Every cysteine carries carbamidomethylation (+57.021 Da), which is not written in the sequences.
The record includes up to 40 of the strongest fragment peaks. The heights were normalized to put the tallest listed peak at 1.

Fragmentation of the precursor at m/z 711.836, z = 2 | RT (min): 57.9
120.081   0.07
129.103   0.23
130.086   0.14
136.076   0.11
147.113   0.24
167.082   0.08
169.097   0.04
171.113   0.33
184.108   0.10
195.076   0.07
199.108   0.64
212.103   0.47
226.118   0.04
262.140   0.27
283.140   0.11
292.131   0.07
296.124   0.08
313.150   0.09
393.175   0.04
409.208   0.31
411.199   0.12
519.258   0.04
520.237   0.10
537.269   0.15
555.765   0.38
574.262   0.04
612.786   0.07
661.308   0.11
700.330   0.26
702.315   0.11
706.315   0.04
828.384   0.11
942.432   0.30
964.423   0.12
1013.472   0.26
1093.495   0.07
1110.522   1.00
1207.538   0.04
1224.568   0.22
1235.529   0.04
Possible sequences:
- TPNPANQYQFDK (0.99)
Monoisotopic mass: 1421.6575 Da
Matched intensity: 93%
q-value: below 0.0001
Precursor neutral mass: 1421.657 Da
Stretches of unproven order: none
Explained peaks:
1110.522 → y9
199.108 → b2
212.103 → PN internal
555.765 → y9²⁺
171.113 → a2
409.208 → y3
942.432 → y7
262.140 → y2
700.330 → y5
1013.472 → y8
147.113 → y1
129.103 → y1-H2O
1224.568 → y10
537.269 → y4
130.086 → y1-NH3
411.199 → PANQ internal
136.076 → imm. Y
828.384 → y6
283.140 → NPA internal
661.308 → y11²⁺
184.108 → PN-CO internal
520.237 → y4-NH3
313.150 → b3
296.124 → b3-NH3
120.081 → imm. F
1093.495 → y9-NH3
612.786 → y10²⁺
292.131 → QY internal
574.262 → PANQY internal
519.258 → y4-H2O
169.097 → PA internal
393.175 → b4-NH3
706.315 → b7-NH3
1207.538 → y10-NH3

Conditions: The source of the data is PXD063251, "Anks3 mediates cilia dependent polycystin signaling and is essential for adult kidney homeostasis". Organism of origin: Mus musculus. Experimental condition: strain: Pkd1 flox/flox; Pax8rtTA; TetOCre; material: primary kidney cell culture; extract: anti-Anks3 immunoprecipitate, 75 kDa gel band. The enzyme used for digestion was trypsin. Acquired on Q Exactive Plus.